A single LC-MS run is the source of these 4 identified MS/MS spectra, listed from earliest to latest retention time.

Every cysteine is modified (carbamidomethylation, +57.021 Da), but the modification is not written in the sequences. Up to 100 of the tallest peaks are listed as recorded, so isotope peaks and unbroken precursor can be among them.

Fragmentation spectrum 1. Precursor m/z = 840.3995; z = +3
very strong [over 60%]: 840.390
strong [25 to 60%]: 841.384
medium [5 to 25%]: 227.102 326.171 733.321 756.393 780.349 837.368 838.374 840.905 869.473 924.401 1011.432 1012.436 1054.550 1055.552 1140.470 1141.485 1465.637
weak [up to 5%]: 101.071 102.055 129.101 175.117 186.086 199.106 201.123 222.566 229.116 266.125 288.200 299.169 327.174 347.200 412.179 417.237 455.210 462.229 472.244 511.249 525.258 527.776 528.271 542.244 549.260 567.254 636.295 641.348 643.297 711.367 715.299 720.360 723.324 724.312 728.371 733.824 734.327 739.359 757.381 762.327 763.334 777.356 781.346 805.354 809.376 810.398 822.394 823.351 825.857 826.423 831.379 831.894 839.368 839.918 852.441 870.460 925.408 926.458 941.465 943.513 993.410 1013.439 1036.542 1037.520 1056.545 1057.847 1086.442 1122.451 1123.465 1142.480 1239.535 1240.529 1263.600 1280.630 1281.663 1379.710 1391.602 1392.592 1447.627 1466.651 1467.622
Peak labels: 175.12 y1, 347.20 y3, 462.23 y4, 549.26 y5, 636.30 y6, 723.32 y7, 780.35 y8, 837.37 y9, 924.40 y10, 1011.43 y11, 1140.47 y12, 1239.54 y13, 1465.64 y15, 733.32 y15++, 825.86 y17++, 229.12 b2, 472.24 b4, 643.30 b6, 756.39 b7, 869.47 b8, 1054.55 b10, 527.78 b10++, 1280.63 b12, 1379.71 b13, 266.13 y5-H2O++, 762.33 y8-H2O, 993.41 y11-H2O, 1122.45 y12-H2O, 1447.63 y15-H2O, 724.31 y15-H2O++, 455.21 b4-NH3, 511.25 b5-H2O, 739.36 b7-NH3, 852.44 b8-NH3, 1036.54 b10-H2O, 1037.52 b10-NH3, 1263.60 b12-NH3, 201.12 a2, 186.09 internal GQ, 199.11 internal PE-CO, 227.10 internal PE, 299.17 internal IGQ, 326.17 internal PEV, 412.18 internal GQPE, 542.24 internal PEVES, 101.07 immonium Q, 102.06 immonium E, 327.17 internal PEV iso1, 733.82 y15++ iso1, 734.33 y15++ iso2, 763.33 y8-H2O iso1, 781.35 y8 iso1, 838.37 y9 iso1, 925.41 y10 iso1, 1012.44 y11 iso1, 1013.44 y11 iso2, 1055.55 b10 iso1, 1123.47 y12-H2O iso1, 1240.53 y13 iso1, 1466.65 y15 iso1
Candidate: LDKDGNIIGQPEVESSGGSSSDATR, almost certain, 99%
Modified residues: none
Chemical formula: C101H167N31O44
Intensity explained: 53%
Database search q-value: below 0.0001
Order not shown by the fragments: L1-D2, K3-D4, G5-N6, G9-Q10, P11-E12, A23-T24

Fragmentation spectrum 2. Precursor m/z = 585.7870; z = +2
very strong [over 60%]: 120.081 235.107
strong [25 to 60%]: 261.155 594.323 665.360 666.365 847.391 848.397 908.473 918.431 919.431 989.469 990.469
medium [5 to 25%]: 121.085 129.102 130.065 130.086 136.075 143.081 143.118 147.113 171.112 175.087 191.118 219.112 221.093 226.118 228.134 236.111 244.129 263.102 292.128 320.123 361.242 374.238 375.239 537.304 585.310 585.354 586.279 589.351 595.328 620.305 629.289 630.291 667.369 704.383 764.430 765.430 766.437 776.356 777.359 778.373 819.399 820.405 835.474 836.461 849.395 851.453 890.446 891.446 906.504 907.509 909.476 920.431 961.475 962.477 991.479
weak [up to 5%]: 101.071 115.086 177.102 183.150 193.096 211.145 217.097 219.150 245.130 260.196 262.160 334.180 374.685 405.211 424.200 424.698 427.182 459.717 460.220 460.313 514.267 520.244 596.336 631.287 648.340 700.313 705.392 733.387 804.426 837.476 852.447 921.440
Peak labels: 147.11 y1, 260.20 y2, 361.24 y3, 460.31 y4, 589.35 y5, 704.38 y6, 851.45 y7, 908.47 y8, 263.10 b2, 320.12 b3, 129.10 y1-H2O, 130.09 y1-NH3, 235.11 a2, 292.13 a3, 120.08 immonium F, 121.09 immonium F iso1, 236.11 a2 iso1, 705.39 y6 iso1, 909.48 y8 iso1
Candidate: DFGFDEVTIK, almost certain, 99%
Modified residues: none
Chemical formula: C54H79N11O18
Intensity explained: 33%
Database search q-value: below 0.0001
Order not shown by the fragments: D1-F2
Likely also present: LREDDFAAAVAGYLNK [z=3] - 261.16 y2, 374.24 y3, 537.30 y4, 594.32 y5, 629.29 b5, 665.36 y6, 764.43 y7, 776.36 b6, 847.39 b7, 906.50 y9, 918.43 b8, 989.47 b9

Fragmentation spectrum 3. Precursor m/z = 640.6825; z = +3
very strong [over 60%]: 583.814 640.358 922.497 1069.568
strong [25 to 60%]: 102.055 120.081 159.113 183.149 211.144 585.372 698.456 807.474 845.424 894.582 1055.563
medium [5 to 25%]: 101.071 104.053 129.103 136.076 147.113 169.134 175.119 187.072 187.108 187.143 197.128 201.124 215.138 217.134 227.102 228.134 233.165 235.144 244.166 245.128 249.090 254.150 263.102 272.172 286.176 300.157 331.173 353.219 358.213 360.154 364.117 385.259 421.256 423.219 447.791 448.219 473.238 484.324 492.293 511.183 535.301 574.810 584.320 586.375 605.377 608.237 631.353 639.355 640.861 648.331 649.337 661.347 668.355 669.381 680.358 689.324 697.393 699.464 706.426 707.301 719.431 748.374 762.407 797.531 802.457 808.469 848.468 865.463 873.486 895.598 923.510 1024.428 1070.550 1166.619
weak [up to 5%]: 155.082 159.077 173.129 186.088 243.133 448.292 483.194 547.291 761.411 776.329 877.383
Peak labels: 175.12 y1, 661.35 y6, 331.17 y6++, 748.37 y7, 845.42 y8, 423.22 y8++, 1055.56 y10, 243.13 b2, 300.16 b3, 697.39 b7, 865.46 b9, 680.36 b7-NH3, 848.47 b9-NH3, 215.14 a2, 102.06 immonium E, 120.08 immonium F
Candidate: LEGGLINPAPLPSPFNAGR, highly likely, 90%
Modified residues: none
Chemical formula: C87H138N24O25
Intensity explained: 15%
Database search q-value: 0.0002
Order not shown by the fragments: L1-E2, G4-N7, P8-A9, P10-L11, P14-G18

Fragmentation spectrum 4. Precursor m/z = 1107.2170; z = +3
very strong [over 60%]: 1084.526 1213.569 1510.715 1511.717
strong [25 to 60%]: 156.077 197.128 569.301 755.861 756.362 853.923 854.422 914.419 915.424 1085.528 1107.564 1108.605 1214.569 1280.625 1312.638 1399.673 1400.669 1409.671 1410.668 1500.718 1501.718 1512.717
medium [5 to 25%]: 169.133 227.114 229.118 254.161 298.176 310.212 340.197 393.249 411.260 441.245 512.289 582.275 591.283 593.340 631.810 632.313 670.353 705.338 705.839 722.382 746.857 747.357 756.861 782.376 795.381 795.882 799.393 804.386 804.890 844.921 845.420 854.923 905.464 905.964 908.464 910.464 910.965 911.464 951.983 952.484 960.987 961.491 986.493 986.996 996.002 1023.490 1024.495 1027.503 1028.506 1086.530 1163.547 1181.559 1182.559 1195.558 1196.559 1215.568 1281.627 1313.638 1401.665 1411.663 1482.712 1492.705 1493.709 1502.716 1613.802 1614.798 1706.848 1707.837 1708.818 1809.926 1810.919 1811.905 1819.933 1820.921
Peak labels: 156.08 y1, 227.11 y2, 340.20 y3, 441.25 y4, 569.30 y6, 670.35 y7, 799.39 y8, 914.42 y9, 1027.50 y10, 1084.53 y11, 1213.57 y12, 1312.64 y13, 1399.67 y14, 1500.72 y15, 1613.80 y16, 1809.93 y18, 905.46 y18++, 254.16 b2, 593.34 b5, 722.38 b6, 908.46 b7, 1023.49 b8, 1181.56 b10, 591.28 b10++, 1280.63 b11, 1409.67 b12, 705.34 b12++, 1510.72 b13, 755.86 b13++, 804.39 b14++, 1706.85 b15, 853.92 b15++, 1819.93 b16, 910.46 b16++, 960.99 b17++, 1195.56 y12-H2O, 1482.71 y15-H2O, 1163.55 b10-H2O, 582.28 b10-H2O++, 631.81 b11-H2O++, 1492.71 b13-H2O, 746.86 b13-H2O++, 795.38 b14-H2O++, 795.88 b14-NH3++, 844.92 b15-H2O++, 951.98 b17-H2O++, 169.13 internal PV-CO, 197.13 internal PV, 229.12 internal VE, 298.18 internal TPV, 310.21 internal PVI, 411.26 internal TPVI, 632.31 b11-H2O++ iso1, 705.84 b12++ iso1, 747.36 b13-H2O++ iso1, 756.36 b13++ iso1, 756.86 b13++ iso2, 804.89 b14++ iso1, 845.42 b15-H2O++ iso1, 854.42 b15++ iso1, 854.92 b15++ iso2, 905.96 y18++ iso1, 910.97 b16++ iso1, 911.46 b16++ iso2, 915.42 y9 iso1, 952.48 b17-H2O++ iso1, 961.49 b17++ iso1, 1024.50 b8 iso1, 1028.51 y10 iso1, 1085.53 y11 iso1, 1086.53 y11 iso2, 1182.56 b10 iso1, 1196.56 y12-H2O iso1, 1214.57 y12 iso1, 1215.57 y12 iso2, 1281.63 b11 iso1, 1313.64 y13 iso1, 1400.67 y14 iso1, 1401.67 y14 iso2, 1410.67 b12 iso1, 1411.66 b12 iso2, 1493.71 b13-H2O iso1, 1501.72 y15 iso1, 1502.72 y15 iso2, 1511.72 b13 iso1, 1512.72 b13 iso2, 1614.80 y16 iso1, 1707.84 b15 iso1, 1810.92 y18 iso1, 1820.92 b16 iso1
Candidate: RPEPIEWDGTVETPVITSVEGLDETGATIAH, almost certain, 99%
Modified residues: none
Chemical formula: C145H227N37O52
Intensity explained: 94%
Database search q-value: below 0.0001
Order not shown by the fragments: R1-P2, E3-I5, G9-T10, G26-A27

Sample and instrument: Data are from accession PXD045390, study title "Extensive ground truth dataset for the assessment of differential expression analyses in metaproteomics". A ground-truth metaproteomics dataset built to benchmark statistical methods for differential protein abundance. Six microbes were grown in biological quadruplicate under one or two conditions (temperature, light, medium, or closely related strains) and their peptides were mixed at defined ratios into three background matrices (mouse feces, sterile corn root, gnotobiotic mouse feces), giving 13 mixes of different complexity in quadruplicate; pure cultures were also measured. Enzymatic digestion was performed using trypsin. How were the spectra acquired? On Orbitrap Exploris 480, using HCD.